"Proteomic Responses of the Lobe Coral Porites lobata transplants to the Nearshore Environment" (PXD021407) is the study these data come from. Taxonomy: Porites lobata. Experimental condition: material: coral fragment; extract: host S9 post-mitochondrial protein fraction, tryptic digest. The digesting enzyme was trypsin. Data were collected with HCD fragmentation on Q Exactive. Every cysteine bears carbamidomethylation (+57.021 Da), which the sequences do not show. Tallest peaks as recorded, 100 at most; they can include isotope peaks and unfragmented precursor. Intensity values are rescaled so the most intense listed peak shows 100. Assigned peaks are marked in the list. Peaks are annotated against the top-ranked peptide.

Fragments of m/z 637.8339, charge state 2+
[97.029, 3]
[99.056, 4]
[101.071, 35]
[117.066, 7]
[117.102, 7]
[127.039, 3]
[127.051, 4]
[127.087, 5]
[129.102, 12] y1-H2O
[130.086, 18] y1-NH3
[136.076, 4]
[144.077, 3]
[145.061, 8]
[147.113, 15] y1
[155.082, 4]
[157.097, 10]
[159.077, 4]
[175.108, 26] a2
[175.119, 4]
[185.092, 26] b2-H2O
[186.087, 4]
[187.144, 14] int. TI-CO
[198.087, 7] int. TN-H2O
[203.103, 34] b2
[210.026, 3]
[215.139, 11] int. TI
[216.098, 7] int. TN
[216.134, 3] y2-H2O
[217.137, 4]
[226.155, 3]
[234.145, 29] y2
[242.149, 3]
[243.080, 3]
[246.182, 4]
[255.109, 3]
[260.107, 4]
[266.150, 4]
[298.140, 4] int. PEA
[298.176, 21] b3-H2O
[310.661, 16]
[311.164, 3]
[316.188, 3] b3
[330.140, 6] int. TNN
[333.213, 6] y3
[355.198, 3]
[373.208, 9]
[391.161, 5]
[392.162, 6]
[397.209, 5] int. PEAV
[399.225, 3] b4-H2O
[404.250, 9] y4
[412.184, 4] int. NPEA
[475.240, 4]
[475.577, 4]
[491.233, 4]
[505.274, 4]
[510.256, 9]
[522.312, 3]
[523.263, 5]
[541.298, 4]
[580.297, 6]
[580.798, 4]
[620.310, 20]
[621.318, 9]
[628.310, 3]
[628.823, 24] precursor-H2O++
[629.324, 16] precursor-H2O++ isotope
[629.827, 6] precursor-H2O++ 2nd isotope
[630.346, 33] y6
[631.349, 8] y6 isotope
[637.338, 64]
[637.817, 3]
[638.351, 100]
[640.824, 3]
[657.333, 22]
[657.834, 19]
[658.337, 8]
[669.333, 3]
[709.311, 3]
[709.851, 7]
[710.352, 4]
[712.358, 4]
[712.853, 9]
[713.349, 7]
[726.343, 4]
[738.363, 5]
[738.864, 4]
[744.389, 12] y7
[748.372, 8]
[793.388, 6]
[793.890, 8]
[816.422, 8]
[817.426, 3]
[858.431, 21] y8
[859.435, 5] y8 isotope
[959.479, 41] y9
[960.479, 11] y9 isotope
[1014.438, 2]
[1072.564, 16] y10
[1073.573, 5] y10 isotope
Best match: TTITNNPEAVSK (99%)
Monoisotopic mass: 1273.6514 Da | Error: +1.5 ppm | Explained intensity: 45% | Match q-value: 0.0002 | Protein: ATP-grasp fold RimK-type domain-containing protein (PLOB_00044310, A0ABN8PLC3) | Order taken from the database: P7-E8